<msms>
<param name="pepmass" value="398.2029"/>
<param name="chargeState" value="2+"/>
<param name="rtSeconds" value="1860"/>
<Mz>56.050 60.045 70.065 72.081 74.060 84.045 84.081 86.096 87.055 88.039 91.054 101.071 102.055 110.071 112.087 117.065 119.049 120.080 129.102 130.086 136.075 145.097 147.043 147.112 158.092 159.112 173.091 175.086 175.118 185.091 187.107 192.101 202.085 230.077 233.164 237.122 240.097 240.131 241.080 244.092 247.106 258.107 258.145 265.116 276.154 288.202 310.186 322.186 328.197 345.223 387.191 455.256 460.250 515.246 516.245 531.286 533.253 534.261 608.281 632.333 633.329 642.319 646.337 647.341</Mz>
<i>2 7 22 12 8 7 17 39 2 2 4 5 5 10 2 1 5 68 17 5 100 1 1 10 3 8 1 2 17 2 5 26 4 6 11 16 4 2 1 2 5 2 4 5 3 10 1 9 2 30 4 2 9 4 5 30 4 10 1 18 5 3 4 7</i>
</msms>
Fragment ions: y1 +R (175.12); y2 +L (288.20); y3 +G (345.22); y4 +D (460.25); y5 +A (531.29); y6 +T (632.33); b2 +YT (265.12); y1-17 (158.09); y3-17 (328.20); b2-18 (247.11); a2 (237.12); int. TA-28 (145.10); int. TA (173.09); int. ADG (244.09); immonium T (74.06); immonium L/I (86.10); immonium D (88.04); immonium R-17 (112.09); immonium Y (136.08)
Peptide matches:
1. YTADGLR - 0.99
Precursor error: -1.3 ppm | Intensity explained: 47% | Bonds covered: 6 of 6 | Precursor neutral mass: 794.391 Da | Order not shown by the fragments: none

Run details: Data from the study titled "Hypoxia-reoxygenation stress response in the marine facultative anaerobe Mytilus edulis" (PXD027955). The biological source of the sample is Mytilus edulis. Sample details: material: digestive gland mitochondria; extract: phosphoprotein enrichment; treatment: normoxic control. The proteins underwent trypsin digestion. Analysis was carried out on Q Exactive.